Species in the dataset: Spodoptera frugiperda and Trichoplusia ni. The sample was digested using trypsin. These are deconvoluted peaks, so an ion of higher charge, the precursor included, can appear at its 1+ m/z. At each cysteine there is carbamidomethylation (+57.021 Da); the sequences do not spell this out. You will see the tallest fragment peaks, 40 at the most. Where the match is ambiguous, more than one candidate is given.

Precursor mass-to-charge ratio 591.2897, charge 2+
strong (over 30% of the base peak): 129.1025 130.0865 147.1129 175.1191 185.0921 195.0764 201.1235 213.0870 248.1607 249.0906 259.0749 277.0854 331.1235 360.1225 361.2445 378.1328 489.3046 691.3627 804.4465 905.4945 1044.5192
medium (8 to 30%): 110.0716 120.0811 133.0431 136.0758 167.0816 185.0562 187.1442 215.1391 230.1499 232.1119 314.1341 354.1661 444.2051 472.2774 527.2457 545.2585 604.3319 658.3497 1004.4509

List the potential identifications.
1. M(+15.99)ETLSDQLTK: 99%

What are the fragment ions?
129.1025 = y1-H2O+; 130.0865 = y1-NH3+; 147.1129 = y1+; 187.1442 = internal-TL-CO; 201.1235 = internal-LS; 213.0870 = b2-CH4SO+; 215.1391 = internal-TL; 230.1499 = y2-H2O+; 248.1607 = y2+; 249.0906 = a2+; 259.0749 = b2-H2O+; 277.0854 = b2+; 314.1341 = b3-CH4SO+; 331.1235 = internal-SDQ; 360.1225 = b3-H2O+; 361.2445 = y3+; 378.1328 = b3+; 472.2774 = y4-NH3+; 489.3046 = y4+; 604.3319 = y5+; 691.3627 = y6+; 804.4465 = y7+; 905.4945 = y8+

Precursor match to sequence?
The expected m/z is 591.2896, making the error +0.2 ppm.

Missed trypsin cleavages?
None.

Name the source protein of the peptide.
SFRICE_010446 (SFRICE_010446, A0A2H1VA20, Spodoptera frugiperda), residues 544 to 553 (not unique: other genes encoding it, 1).

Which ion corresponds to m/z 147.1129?
m/z 147.1129 corresponds to y1+, i.e. the last residue (K), charge 1+.